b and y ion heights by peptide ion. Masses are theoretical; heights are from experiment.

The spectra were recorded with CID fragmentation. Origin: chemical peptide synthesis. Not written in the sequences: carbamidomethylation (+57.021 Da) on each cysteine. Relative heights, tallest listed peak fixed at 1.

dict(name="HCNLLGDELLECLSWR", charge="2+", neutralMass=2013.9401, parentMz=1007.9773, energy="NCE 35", peakList={298.097: (0.06, "b2"), 361.198: (0.03, "y2"), 412.140: (0.04, "b3"), 448.230: (0.13, "y3"), 470.203: (0.02, "b8^2"), 525.224: (0.17, "b4"), 526.745: (0.05, "b9^2"), 538.781: (0.02, "y8^2"), 561.314: (0.06, "y4"), 583.287: (0.02, "b10^2"), 638.308: (0.25, "b5"), 647.808: (0.04, "b11^2"), 660.816: (0.03, "y10^2"), 689.327: (0.01, "y11^2"), 695.329: (0.07, "b6"), 721.345: (0.29, "y5"), 727.824: (0.02, "b12^2"), 745.869: (0.05, "y12^2"), 784.366: (0.01, "b13^2"), 802.411: (0.02, "y13^2"), 810.356: (0.32, "b7"), 827.882: (0.03, "b14^2"), 850.388: (0.30, "y6"), 859.433: (0.08, "y14^2"), 920.921: (0.05, "b15^2"), 939.399: (0.18, "b8"), 963.472: (0.59, "y7"), 1052.483: (0.19, "b9"), 1076.556: (0.24, "y8"), 1165.567: (0.23, "b10"), 1205.598: (0.49, "y9"), 1294.610: (0.18, "b11"), 1320.625: (0.20, "y10"), 1377.647: (1.00, "y11"), 1454.640: (0.05, "b12"), 1490.731: (0.38, "y12"), 1567.724: (0.12, "b13"), 1603.815: (0.19, "y13"), 1654.756: (0.05, "b14"), 1717.858: (0.40, "y14"), 1840.836: (0.06, "b15"), 1877.888: (0.06, "y15")})

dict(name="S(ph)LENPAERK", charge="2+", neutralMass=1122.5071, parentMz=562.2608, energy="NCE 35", peakList={281.090: (0.10, "b2"), 300.677: (0.03, "y5^2"), 303.214: (0.29, "y2"), 357.698: (0.60, "y6^2"), 410.132: (0.22, "b3"), 422.220: (0.45, "y7^2"), 432.257: (0.04, "y3"), 478.762: (1.00, "y8^2"), 503.294: (0.07, "y4"), 524.175: (0.10, "b4"), 600.346: (0.50, "y5"), 621.228: (0.02, "b5"), 714.389: (0.93, "y6"), 821.308: (0.10, "b7"), 843.432: (0.05, "y7"), 977.409: (0.07, "b8")})

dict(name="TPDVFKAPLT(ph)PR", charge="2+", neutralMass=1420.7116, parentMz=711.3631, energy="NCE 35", peakList={272.172: (1.00, "y2"), 314.135: (0.10, "b3"), 344.687: (0.06, "b6^2"), 367.683: (0.01, "y6^2"), 380.205: (0.02, "b7^2"), 413.203: (0.18, "b4"), 428.732: (0.01, "b8^2"), 431.731: (0.05, "y7^2"), 453.186: (0.05, "y3"), 485.274: (0.03, "b9^2"), 505.265: (0.05, "y8^2"), 554.799: (0.16, "y9^2"), 560.271: (0.21, "b5"), 566.270: (0.06, "y4"), 575.781: (0.03, "b10^2"), 612.313: (0.48, "y10^2"), 624.307: (0.05, "b11^2"), 660.839: (0.06, "y11^2"), 688.366: (0.38, "b6"), 734.360: (0.26, "y6"), 759.404: (0.27, "b7"), 856.456: (0.02, "b8"), 862.455: (0.20, "y7"), 969.540: (0.06, "b9"), 1009.523: (0.26, "y8"), 1108.591: (0.03, "y9"), 1150.554: (0.06, "b10"), 1223.618: (0.02, "y10")})

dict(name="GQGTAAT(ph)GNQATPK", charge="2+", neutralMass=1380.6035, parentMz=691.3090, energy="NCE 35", peakList={243.109: (0.05, "b3"), 244.166: (1.00, "y2"), 344.156: (0.20, "b4"), 345.213: (0.73, "y3"), 358.190: (0.01, "y7^2"), 415.194: (0.19, "b5"), 416.250: (0.23, "y4"), 484.216: (0.02, "y9^2"), 486.231: (0.15, "b6"), 519.734: (0.16, "y10^2"), 544.309: (0.26, "y5"), 598.769: (0.96, "y12^2"), 658.352: (0.53, "y6"), 662.798: (0.13, "y13^2"), 667.245: (0.13, "b7"), 715.373: (0.75, "y7"), 724.266: (0.05, "b8"), 838.309: (0.09, "b9"), 896.387: (0.62, "y8"), 966.368: (0.14, "b10"), 967.424: (0.83, "y9"), 1037.405: (0.33, "b11"), 1038.462: (0.74, "y10"), 1138.453: (0.49, "b12"), 1139.509: (0.29, "y11"), 1196.531: (0.27, "y12"), 1235.505: (0.04, "b13")})

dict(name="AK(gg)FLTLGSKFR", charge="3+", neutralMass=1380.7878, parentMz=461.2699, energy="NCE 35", peakList={175.119: (0.01, "y1"), 225.645: (0.01, "y3^2"), 269.161: (0.03, "y4^2"), 297.672: (0.09, "y5^2"), 314.182: (0.11, "b2"), 322.187: (0.05, "y2"), 338.195: (0.01, "b5^2"), 354.214: (0.11, "y6^2"), 404.737: (0.14, "y7^2"), 423.248: (0.46, "b7^2"), 450.282: (0.06, "y3"), 534.814: (1.00, "y9^2"), 537.314: (0.06, "y4"), 574.335: (0.04, "b4"), 594.336: (0.24, "y5"), 604.345: (0.02, "b10^2"), 655.883: (0.09, "y10^2"), 675.382: (0.06, "b5"), 707.420: (0.06, "y6"), 788.466: (0.01, "b6"), 808.468: (0.05, "y7")})

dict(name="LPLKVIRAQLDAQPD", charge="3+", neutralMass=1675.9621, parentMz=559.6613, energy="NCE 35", peakList={231.098: (0.26, "y2"), 624.395: (0.02, "b11^2"), 659.914: (0.04, "b12^2"), 723.943: (1.00, "b13^2")})

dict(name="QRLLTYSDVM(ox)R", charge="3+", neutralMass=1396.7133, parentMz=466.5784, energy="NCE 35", peakList={175.119: (0.26, "y1"), 199.629: (0.03, "b3^2"), 256.171: (0.06, "b4^2"), 268.628: (0.06, "y4^2"), 306.695: (0.19, "b5^2"), 312.145: (0.39, "y5^2"), 322.154: (0.23, "y2"), 388.227: (0.26, "b6^2"), 393.676: (0.65, "y6^2"), 398.251: (0.03, "b3"), 421.223: (0.35, "y3"), 431.743: (0.39, "b7^2"), 444.200: (0.29, "y7^2"), 489.256: (0.42, "b8^2"), 511.335: (0.23, "b4"), 536.250: (0.55, "y4"), 538.790: (0.16, "b9^2"), 612.383: (0.58, "b5"), 623.282: (1.00, "y5"), 635.335: (0.10, "y10^2"), 775.446: (0.19, "b6"), 786.345: (0.19, "y6")})

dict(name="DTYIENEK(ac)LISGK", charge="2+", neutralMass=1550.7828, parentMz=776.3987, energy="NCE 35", peakList={291.166: (0.67, "y3"), 380.145: (0.19, "b3"), 404.250: (0.30, "y4"), 493.229: (0.21, "b4"), 517.334: (0.25, "y5"), 518.235: (0.02, "b8^2"), 586.830: (0.05, "y10^2"), 622.272: (0.16, "b5"), 668.361: (0.47, "y11^2"), 687.440: (0.23, "y6"), 718.885: (0.03, "y12^2"), 736.315: (0.05, "b6"), 816.483: (0.15, "y7"), 865.357: (0.12, "b7"), 930.525: (0.51, "y8"), 1035.463: (0.15, "b8"), 1059.568: (1.00, "y9"), 1148.547: (0.33, "b9"), 1172.652: (0.36, "y10"), 1261.631: (0.93, "b10"), 1335.715: (0.04, "y11"), 1348.663: (0.29, "b11"), 1405.685: (0.01, "b12")})